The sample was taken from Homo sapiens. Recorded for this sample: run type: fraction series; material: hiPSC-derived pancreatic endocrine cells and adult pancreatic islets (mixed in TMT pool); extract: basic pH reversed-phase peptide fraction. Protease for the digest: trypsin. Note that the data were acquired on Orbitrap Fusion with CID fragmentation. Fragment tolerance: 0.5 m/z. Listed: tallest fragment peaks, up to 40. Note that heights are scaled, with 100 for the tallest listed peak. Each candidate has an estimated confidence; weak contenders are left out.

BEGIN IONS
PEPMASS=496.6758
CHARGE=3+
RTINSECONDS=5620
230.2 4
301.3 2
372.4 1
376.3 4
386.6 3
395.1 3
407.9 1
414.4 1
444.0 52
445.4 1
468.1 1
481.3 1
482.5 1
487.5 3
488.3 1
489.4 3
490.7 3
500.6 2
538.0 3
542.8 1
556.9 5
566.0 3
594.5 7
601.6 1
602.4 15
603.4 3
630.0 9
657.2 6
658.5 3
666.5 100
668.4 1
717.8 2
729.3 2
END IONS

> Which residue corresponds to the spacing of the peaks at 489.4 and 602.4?
The gap amounts to 113.0; the matching residue is leucine or isoleucine (L/I) at residue mass 113.1.

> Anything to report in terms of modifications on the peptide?
Yes, the peptide carries a TMT 6/10/11-plex tag on the N-terminus, a TMT 6/10/11-plex tag on K3 and a TMT 6/10/11-plex tag on K7.

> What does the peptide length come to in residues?
7 residues in total.

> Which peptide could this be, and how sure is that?
[TMT6plex]-ALK[TMT6plex]DLLK[TMT6plex] [high]

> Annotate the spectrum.
444.0 b4++; 602.4 y3; 594.5 y6++; 556.9 b6++; 376.3 y1; 603.4 y3 13C; 538.0 y5++; 489.4 y2